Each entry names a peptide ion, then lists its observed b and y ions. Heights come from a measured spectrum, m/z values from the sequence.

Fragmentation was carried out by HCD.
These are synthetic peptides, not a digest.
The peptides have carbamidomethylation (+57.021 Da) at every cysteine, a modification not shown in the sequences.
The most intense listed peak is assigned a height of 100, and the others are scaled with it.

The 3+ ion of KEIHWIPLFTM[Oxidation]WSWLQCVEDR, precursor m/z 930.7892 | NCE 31
175.12 | 54 [y1]; 290.15 | 27 [y2]
371.23 | 9 [b3]; 419.19 | 29 [y3]
508.29 | 18 [b4]; 509.30 | 18 [b8^2]
518.26 | 17 [y4]; 633.36 | 13 [b10^2]
678.29 | 55 [y5]; 694.37 | 24 [b5]
706.87 | 8 [b11^2]; 806.35 | 89 [y6]
919.43 | 100 [y7]; 1017.59 | 17 [b8]
1105.51 | 69 [y8]; 1164.66 | 20 [b9]
1192.54 | 79 [y9]; 1378.62 | 40 [y10]
1412.74 | 10 [b11]

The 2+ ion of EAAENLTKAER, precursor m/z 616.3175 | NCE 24
175.12 | 26 [y1]; 201.09 | 38 [b2]
272.12 | 16 [b3]; 304.16 | 11 [y2]
375.20 | 34 [y3]; 401.17 | 14 [b4]
416.24 | 19 [y7^2]; 480.76 | 28 [y8^2]
503.29 | 24 [y4]; 515.21 | 10 [b5]
516.28 | 100 [y9^2]; 529.26 | 2 [b10^2]
551.80 | 49 [y10^2]; 604.34 | 70 [y5]
628.29 | 13 [b6]; 717.43 | 29 [y6]
729.34 | 4 [b7]; 831.47 | 56 [y7]
857.44 | 4 [b8]; 928.47 | 3 [b9]
960.51 | 26 [y8]; 1031.55 | 23 [y9]
1057.52 | 14 [b10]

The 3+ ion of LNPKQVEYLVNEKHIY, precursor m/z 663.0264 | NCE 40
182.08 | 42 [y1]; 228.13 | 100 [b2]
295.17 | 21 [y2]; 325.19 | 3 [b3]
402.21 | 6 [y6^2]; 405.23 | 3 [b7^2]
432.22 | 92 [y3]; 451.74 | 2 [y7^2]
453.28 | 33 [b4]; 508.28 | 12 [y8^2]
560.32 | 24 [y4]; 581.34 | 20 [b5]
680.41 | 11 [b6]; 689.36 | 9 [y5]
803.40 | 28 [y6]; 809.45 | 28 [b7]
902.47 | 16 [y7]; 972.51 | 13 [b8]
1015.56 | 6 [y8]; 1085.60 | 3 [b9]
1178.62 | 4 [y9]; 1406.73 | 3 [y11]

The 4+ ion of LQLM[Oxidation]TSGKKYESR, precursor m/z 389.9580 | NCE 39
175.12 | 22 [y1]; 242.15 | 28 [b2]
262.15 | 84 [y2]; 277.63 | 1 [y4^2]
289.83 | 1 [y7^3]; 318.84 | 2 [y8^3]
341.68 | 9 [y5^2]; 352.52 | 1 [y9^3]
355.23 | 9 [b3]; 391.19 | 39 [y3]
405.73 | 9 [y6^2]; 434.24 | 16 [y7^2]
439.23 | 2 [y11^3]; 477.75 | 33 [y8^2]
528.28 | 21 [y9^2]; 554.26 | 100 [y4]
601.80 | 4 [y10^2]; 682.35 | 58 [y5]
810.45 | 5 [y6]; 867.47 | 11 [y7]
954.50 | 9 [y8]; 1055.55 | 2 [y9]

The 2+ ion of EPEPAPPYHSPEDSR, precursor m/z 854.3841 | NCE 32
175.12 | 2 [y1]; 227.10 | 25 [b2]
262.15 | 40 [y2]; 356.15 | 2 [b3]
377.18 | 3 [y3]; 414.19 | 2 [y7^2]
453.20 | 1 [b4]; 495.72 | 2 [y8^2]
506.22 | 6 [y4]; 524.24 | 2 [b5]
544.24 | 9 [y9^2]; 592.77 | 100 [y10^2]
603.27 | 13 [y5]; 628.29 | 3 [y11^2]
676.82 | 14 [y12^2]; 690.31 | 15 [y6]
741.34 | 1 [y13^2]; 789.86 | 3 [y14^2]
827.36 | 12 [y7]; 990.43 | 5 [y8]
1018.46 | 1 [b9]; 1087.48 | 23 [y9]
1105.49 | 1 [b10]; 1184.53 | 56 [y10]
1255.57 | 5 [y11]; 1352.62 | 17 [y12]
1446.62 | 3 [b13]; 1481.67 | 3 [y13]

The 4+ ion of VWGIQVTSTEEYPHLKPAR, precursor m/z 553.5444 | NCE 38
175.12 | 25 [y1]; 246.16 | 3 [y2]
286.15 | 30 [b2]; 343.18 | 23 [b3]
343.21 | 47 [y3]; 361.23 | 37 [y6^2]
409.75 | 59 [y7^2]; 456.26 | 16 [b4]
471.30 | 45 [y4]; 491.29 | 13 [y8^2]
555.81 | 14 [y9^2]; 584.32 | 20 [b5]
620.33 | 19 [y10^2]; 670.85 | 20 [y11^2]
683.39 | 9 [b6]; 714.37 | 28 [y12^2]
721.45 | 20 [y6]; 764.89 | 13 [y13^2]
784.44 | 3 [b7]; 814.43 | 4 [y14^2]
818.50 | 100 [y7]; 981.56 | 16 [y8]
1110.61 | 10 [y9]; 1239.65 | 8 [y10]

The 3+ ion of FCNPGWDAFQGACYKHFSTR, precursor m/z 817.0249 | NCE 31
175.12 | 9 [y1]; 276.17 | 2 [y2]
308.11 | 58 [b2]; 363.20 | 12 [y3]
422.15 | 14 [b3]; 510.27 | 16 [y4]
549.76 | 2 [y8^2]; 585.28 | 2 [y9^2]
613.79 | 7 [y10^2]; 647.33 | 29 [y5]
677.82 | 7 [y11^2]; 751.35 | 12 [y12^2]
775.42 | 7 [y6]; 786.87 | 21 [y13^2]
844.39 | 36 [y14^2]; 937.43 | 19 [y15^2]
965.94 | 29 [y16^2]; 1014.46 | 100 [y17^2]
1071.48 | 25 [y18^2]; 1098.51 | 8 [y8]
1169.55 | 5 [y9]; 1226.57 | 21 [y10]
1354.63 | 8 [y11]; 1501.70 | 2 [y12]

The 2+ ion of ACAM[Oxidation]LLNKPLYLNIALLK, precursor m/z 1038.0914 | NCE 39
147.11 | 49 [y1]; 232.08 | 67 [b2]
260.20 | 51 [y2]; 303.11 | 100 [b3]
373.28 | 18 [y3]; 444.32 | 28 [y4]
450.15 | 60 [b4]; 557.40 | 6 [y5]
563.23 | 30 [b5]; 671.45 | 10 [y6]
676.32 | 16 [b6]; 1128.59 | 10 [b10]
1157.73 | 30 [y10]; 1285.82 | 8 [y11]